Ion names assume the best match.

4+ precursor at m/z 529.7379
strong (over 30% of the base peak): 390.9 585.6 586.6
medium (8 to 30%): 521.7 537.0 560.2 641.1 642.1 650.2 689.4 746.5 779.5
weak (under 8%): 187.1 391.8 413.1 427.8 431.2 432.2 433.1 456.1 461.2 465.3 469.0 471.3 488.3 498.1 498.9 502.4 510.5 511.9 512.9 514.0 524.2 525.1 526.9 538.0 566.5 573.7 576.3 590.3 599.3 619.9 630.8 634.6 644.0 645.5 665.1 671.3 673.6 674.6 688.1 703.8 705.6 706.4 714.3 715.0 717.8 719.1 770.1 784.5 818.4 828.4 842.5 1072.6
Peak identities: 828.4 = y6, 1072.6 = y8 +PF, 537.0 = y8 2+, 585.6 = y9 2+ +P, 650.2 = y10 2+ +E, 187.1 = b2 +VS, 431.2 = b4 +DE, 560.2 = b5 +E, 689.4 = b6 +E, 818.4 = b7 +E, 390.9 = y3 or y9 3+, 641.1 = y10-H2O 2+ or y10-NH3 2+
Best hit: VSDEEEEEPPFYHHPFK (99%)
Theoretical neutral mass: 2114.9222 Da
Mass error: +0.2 ppm
Share of listed intensity explained: 44%
Cleavages seen: 8 of 16
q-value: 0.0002
Protein match: Protein SON (SON, P18583)
Residues: 2128-2144
Taxon: Homo sapiens
Measured neutral mass: 2114.922 Da
Termini: one end was not made by the enzyme
Order taken from the database: V1-S2, D3-E4, P10-F11, Y12-K17

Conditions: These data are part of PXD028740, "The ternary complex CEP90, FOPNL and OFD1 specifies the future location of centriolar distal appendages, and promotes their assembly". organism=Homo sapiens. Proteins were subjected to digestion with trypsin. MS2 spectra: CID, acquired on Orbitrap Fusion. Fragment tolerance: 0.5 m/z.